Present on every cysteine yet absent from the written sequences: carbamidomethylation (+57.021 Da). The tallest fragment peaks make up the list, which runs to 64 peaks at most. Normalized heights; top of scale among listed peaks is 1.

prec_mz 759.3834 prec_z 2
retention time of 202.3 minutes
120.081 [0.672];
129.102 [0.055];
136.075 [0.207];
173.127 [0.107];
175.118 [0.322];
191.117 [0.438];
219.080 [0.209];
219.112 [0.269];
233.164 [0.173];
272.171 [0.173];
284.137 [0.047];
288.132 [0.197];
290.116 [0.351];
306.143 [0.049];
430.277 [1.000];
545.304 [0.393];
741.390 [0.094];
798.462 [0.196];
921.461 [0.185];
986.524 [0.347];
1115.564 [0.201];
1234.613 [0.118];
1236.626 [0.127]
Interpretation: SMALEGMGIAWVPR (99%)
Modifications: none
Chemical formula: C67H108N18O18S2
Calculated monoisotopic mass: 1516.7530 Da
Precursor error: -0.5 ppm
Cleavages seen: 7 of 13
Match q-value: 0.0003
Protein: LysR family transcriptional regulator (PP_5337, Q88C46)
Location: 235-248
Precursor neutral mass: 1516.752 Da
Order taken from the database: S1-M2, G6-M7, G8-V12
Fragment matches:
m/z 175.118: y1
m/z 219.080: b2
m/z 272.171: y2
m/z 290.116: b3
m/z 798.462: y7
m/z 986.524: y9
m/z 1115.564: y10

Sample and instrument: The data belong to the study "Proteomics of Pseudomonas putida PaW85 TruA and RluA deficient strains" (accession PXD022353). The sample comes from Pseudomonas putida KT2440. The sample: strain: PaW85 (KT2440 isogenic); material: whole cells; genotype: rluA deletion; medium: M9 glucose + casamino acids; time: mid-log phase. The peptides come from proteins digested with trypsin. MS used: LTQ Orbitrap XL.